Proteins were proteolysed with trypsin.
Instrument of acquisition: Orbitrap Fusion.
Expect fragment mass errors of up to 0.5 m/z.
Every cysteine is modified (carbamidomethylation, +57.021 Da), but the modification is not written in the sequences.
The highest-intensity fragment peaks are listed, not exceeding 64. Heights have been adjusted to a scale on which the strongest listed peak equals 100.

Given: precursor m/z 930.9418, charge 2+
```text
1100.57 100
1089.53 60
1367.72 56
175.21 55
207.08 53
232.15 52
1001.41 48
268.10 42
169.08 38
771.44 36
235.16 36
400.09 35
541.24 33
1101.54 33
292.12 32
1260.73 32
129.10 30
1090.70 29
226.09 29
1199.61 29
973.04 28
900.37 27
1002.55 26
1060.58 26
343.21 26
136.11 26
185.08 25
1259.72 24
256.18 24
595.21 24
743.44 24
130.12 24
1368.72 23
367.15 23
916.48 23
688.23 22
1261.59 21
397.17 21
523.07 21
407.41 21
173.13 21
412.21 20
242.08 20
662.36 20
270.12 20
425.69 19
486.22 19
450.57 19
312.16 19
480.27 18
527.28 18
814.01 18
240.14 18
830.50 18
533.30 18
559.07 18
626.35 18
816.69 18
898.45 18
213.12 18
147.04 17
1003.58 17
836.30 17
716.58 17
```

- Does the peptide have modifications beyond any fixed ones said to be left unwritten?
  No modifications to list.

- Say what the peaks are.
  {"175.21": "y(1) +R", "480.27": "y(4) +AYA", "771.44": "y(7) +YAG", "900.37": "y(8) +E", "1001.41": "y(9) +T", "1100.57": "y(10) +V", "1199.61": "y(11) +V", "1367.72": "y(13) +PA", "814.01": "y(16)++ +GSD", "235.16": "b(2) +SF", "292.12": "b(3) +G", "662.36": "b(7)", "743.44": "b(8)-H2O", "207.08": "a(2)", "136.11": "immonium Y", "1002.55": "y(9) isotope", "1101.54": "y(10) isotope", "1368.72": "y(13) isotope"}

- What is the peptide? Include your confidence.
  SFGSDPAVVTEYAGAYAR
Reliability: 0.99

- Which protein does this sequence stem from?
  beta-N-acetylhexosaminidase (MSMEG_0361, A0QPD6), residues 196 to 213.